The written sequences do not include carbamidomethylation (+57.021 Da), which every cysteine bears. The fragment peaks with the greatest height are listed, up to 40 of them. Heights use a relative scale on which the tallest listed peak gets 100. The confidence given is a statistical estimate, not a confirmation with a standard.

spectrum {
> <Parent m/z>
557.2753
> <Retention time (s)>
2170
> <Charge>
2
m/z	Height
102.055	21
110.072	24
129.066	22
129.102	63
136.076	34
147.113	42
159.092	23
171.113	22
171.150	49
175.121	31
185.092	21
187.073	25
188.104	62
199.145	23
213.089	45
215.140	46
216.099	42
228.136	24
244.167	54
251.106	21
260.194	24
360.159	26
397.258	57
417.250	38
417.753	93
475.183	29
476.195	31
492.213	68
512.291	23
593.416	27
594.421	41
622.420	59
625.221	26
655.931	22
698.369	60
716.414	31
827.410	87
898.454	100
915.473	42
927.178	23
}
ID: NTAEWDHLK, probability 0.99
Mods: none
Calculated monoisotopic mass: 1112.5251 Da
Backbone bonds with an ion: 7 of 8
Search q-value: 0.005
Observed mass: 1112.536 Da
Peak identities: {"898.45": "y(7)", "827.41": "y(6)", "129.10": "y(1)-H2O", "188.10": "a(2)", "698.37": "y(5)", "397.26": "y(3)", "147.11": "y(1)", "216.10": "b(2)", "110.07": "immonium H", "260.19": "y(2)", "512.29": "y(4)", "159.09": "immonium W", "102.06": "immonium E"}

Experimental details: Taxon: Homo sapiens. Cleavage enzyme: trypsin. The measurements used Orbitrap Fusion Lumos as the mass spectrometer and HCD for fragmentation.